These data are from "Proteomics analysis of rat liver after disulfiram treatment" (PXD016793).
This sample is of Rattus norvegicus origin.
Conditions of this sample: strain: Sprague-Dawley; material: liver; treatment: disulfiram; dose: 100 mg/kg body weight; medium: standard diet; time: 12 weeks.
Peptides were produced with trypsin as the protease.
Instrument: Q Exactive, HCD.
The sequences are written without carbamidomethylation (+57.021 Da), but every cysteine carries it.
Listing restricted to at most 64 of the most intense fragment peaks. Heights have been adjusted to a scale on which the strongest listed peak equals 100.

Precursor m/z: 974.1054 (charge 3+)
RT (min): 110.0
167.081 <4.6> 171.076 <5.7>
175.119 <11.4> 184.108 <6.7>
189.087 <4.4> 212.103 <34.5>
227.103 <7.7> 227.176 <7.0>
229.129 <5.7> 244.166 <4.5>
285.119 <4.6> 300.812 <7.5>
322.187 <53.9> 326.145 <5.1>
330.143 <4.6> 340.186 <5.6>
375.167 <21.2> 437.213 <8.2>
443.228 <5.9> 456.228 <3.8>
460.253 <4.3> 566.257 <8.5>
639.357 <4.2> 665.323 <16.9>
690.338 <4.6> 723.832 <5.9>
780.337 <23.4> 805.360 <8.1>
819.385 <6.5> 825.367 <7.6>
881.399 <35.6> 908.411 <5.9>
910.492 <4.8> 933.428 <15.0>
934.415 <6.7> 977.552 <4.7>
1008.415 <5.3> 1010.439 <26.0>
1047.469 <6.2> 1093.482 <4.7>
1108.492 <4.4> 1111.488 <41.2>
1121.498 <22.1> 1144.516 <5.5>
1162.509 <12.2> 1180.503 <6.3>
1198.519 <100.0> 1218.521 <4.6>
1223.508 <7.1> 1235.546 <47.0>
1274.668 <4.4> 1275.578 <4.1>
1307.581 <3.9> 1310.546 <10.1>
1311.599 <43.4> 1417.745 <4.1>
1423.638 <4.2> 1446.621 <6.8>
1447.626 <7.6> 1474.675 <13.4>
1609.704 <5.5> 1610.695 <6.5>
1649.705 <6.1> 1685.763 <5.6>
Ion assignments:
175.119  y1
322.187  y2
437.213  y3
566.257  y4
665.323  y5
881.399  y7
1010.439  y8
1111.488  y9
1198.519  y10
1311.599  y11
1474.675  y12
1685.763  y14
189.087  b2
780.337  b7
1008.415  b9
1121.498  b10
1235.546  b11
723.832  b13++
1609.704  b14
805.360  b14++
1093.482  y9-H2O
1180.503  y10-H2O
171.076  b2-H2O
285.119  b3-H2O
1218.521  b11-NH3
184.108  internal NP-CO
212.103  internal NP
326.145  internal NPN
375.167  internal PNY
456.228  internal PMIN
1610.695  b14 isotope
Leading candidate: STNPQDHPMINPNYLSTETDVEDFR
Probability correct: 0.99
PTMs: none; Bonds covered: 16 of 24; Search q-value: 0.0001